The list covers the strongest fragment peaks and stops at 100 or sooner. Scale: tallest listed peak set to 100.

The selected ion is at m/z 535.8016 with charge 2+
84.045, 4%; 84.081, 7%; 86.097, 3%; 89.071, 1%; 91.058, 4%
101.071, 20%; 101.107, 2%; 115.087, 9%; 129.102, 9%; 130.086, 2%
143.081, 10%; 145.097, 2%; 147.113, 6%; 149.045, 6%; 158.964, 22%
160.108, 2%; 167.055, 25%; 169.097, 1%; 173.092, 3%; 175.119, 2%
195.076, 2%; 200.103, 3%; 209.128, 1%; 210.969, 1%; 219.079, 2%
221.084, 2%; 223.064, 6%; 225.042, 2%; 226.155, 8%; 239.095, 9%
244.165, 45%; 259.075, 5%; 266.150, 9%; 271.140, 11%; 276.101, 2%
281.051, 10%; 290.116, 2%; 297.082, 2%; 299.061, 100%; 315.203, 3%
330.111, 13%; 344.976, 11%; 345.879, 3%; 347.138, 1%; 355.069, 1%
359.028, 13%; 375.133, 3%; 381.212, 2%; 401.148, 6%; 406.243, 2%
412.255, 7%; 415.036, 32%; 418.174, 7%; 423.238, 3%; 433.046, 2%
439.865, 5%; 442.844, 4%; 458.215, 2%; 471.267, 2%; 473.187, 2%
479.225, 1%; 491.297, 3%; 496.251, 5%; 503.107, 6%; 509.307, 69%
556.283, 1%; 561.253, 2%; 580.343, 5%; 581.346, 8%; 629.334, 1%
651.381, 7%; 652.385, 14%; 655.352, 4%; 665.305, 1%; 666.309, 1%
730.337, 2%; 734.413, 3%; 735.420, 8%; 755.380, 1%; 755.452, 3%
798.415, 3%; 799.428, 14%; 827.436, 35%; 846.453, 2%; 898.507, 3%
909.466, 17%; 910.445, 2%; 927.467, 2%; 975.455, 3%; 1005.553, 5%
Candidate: ATVGINRDPK
Match confidence: 99%
Could also be: n/a
Modifications: none | Molecular formula: C45H79N15O15 | Monoisotopic mass: 1069.5880 Da | Mass error: +0.6 ppm | Explained intensity: 17% | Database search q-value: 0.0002 | Source protein: Putative transcriptional regulator, AsnC family (NVIE_029960, A0A060HP53) | Taxon: Nitrososphaera viennensis | Order not shown by the fragments: A1-T2, V3-I5, N6-D8
Assigned peaks: immonium K-NH3 at 84.081, immonium L/I at 86.097, immonium K at 101.107, y1-H2O at 129.102, y1-NH3 at 130.086, a2 at 145.097, y1 at 147.113, b2 at 173.092, y2-H2O at 226.155, y2 at 244.165, y5 at 629.334, b8 at 827.436, y8 at 898.507

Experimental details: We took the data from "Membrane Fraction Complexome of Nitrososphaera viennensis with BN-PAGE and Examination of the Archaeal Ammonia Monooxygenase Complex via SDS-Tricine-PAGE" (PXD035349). Source species: Nitrososphaera viennensis EN76. Membrane fractions were isolated by ultracentrifugation, solubilised with DDM and separated by 3-12% BN-PAGE or 15% SDS-Tricine-PAGE. Gel bands were reduced, alkylated and digested with trypsin, chymotrypsin or GluC, then desalted on C18 StageTips. Analysis by nanoLC-MS/MS on a Q Exactive HF-X with HCD. Conditions of this sample: strain: EN76; material: membrane fraction; medium: freshwater medium with ammonium chloride and pyruvate; setting: continuous bioreactor culture; extract: n-dodecyl-beta-D-maltoside solubilised membrane proteins, gel bands. The protease used was trypsin. Fragments with a clear isotope pattern were recalculated as singly charged ions.